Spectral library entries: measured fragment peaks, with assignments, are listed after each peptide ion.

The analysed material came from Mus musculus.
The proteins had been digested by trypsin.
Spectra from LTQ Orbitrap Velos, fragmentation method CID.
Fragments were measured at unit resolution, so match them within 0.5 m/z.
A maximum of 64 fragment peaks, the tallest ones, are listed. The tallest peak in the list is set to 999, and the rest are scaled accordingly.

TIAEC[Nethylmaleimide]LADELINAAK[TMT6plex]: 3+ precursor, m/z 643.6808
[230.22,42] | [316.77,65] "y4(2+)" | [376.29,456] "y1" | [377.24,49] "y1 isotope" | [446.24,39] | [447.33,609] "y2" | [448.33,57] "y2 isotope" | [473.35,37] |
[489.35,73] | [518.37,147] "y3" | [529.39,34] | [536.29,38] "b9(2+)" | [543.26,34] | [546.39,37] | [551.39,57] | [558.33,85] |
[559.40,38] | [569.99,54] | [572.37,41] | [578.90,42] | [586.55,44] | [587.49,44] | [592.98,91] "b10(2+)" | [599.39,44] |
[600.59,40] | [601.49,36] | [608.01,42] | [613.91,46] | [615.41,109] "y4-NH3 or a5" | [616.39,45] | [622.60,35] | [625.40,84] "b5-H2O" |
[626.29,102] | [628.41,55] | [629.52,74] | [632.38,325] "y4" | [633.39,50] "y4 isotope" | [634.68,116] | [635.53,38] | [649.26,93] "b11(2+)" |
[650.04,34] | [656.24,39] | [696.45,77] | [706.47,140] "b12(2+)" | [727.48,36] "y5-H2O" | [732.91,43] "b13-H2O(2+)" | [734.02,74] | [742.00,999] "b13(2+)" |
[742.96,99] | [756.40,39] "b6" | [768.68,64] | [769.47,44] | [777.50,252] "b14(2+)" | [778.42,40] | [809.40,35] "b7-H2O" | [827.38,38] "b7" |
[849.14,99] "y13-H2O(2+)" | [858.04,118] "y13(2+)" | [1071.35,106] "b9" | [1166.49,55] "b10-H2O" | [1184.48,183] "b10" | [1185.49,51] "b10 isotope" | [1268.48,44] | [1297.53,65] "b11"
Reliability: high, 99%

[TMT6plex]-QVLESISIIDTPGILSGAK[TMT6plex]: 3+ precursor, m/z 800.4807
[376.30,391] "y1" | [447.30,163] "y2" | [484.85,212] | [486.31,317] "y3-H2O or y8(2+)" | [504.36,555] "y3" | [541.43,314] | [590.51,103] | [591.31,465] "y4" |
[607.01,181] "b9(2+)" | [641.61,106] | [686.45,134] | [699.28,115] "b4" | [704.46,425] "y5" | [705.56,128] "y5 isotope" | [714.95,808] "b11(2+)" | [715.74,157] |
[727.88,128] | [730.42,211] | [750.84,132] "y13(2+)" | [764.33,149] | [768.43,113] "b5-H2O" | [773.65,133] | [779.10,100] | [779.96,140] |
[780.81,109] | [782.09,179] | [783.12,285] "b13-H2O(2+)" | [783.91,100] | [784.58,100] | [786.30,131] "b5" | [788.64,281] | [789.49,105] |
[792.01,175] "b13(2+)" | [816.06,117] | [817.58,177] "y6" | [839.41,203] "b14-H2O(2+)" | [840.49,111] | [848.55,968] "b14(2+)" | [849.67,178] | [874.43,147] "y7" |
[885.09,223] | [896.17,214] "b15-H2O(2+)" | [899.48,233] "b6" | [905.11,675] "b15(2+)" | [906.24,215] | [910.26,110] | [913.62,135] | [948.59,540] "b16(2+)" |
[949.56,121] | [968.19,348] "b17-H2O(2+)" | [971.57,610] "y8" | [972.57,157] "y8 isotope" | [1003.57,187] "b18-H2O(2+)" | [1012.67,999] "b18(2+)" | [1013.73,205] | [1043.63,105] |
[1076.69,205] | [1084.87,661] | [1085.71,133] | [1099.59,258] "b8" | [1212.67,292] "b9" | [1213.65,120] "b9 isotope" | [1327.63,113] "b10" | [1428.73,341] "b11"
Reliability: high, 99%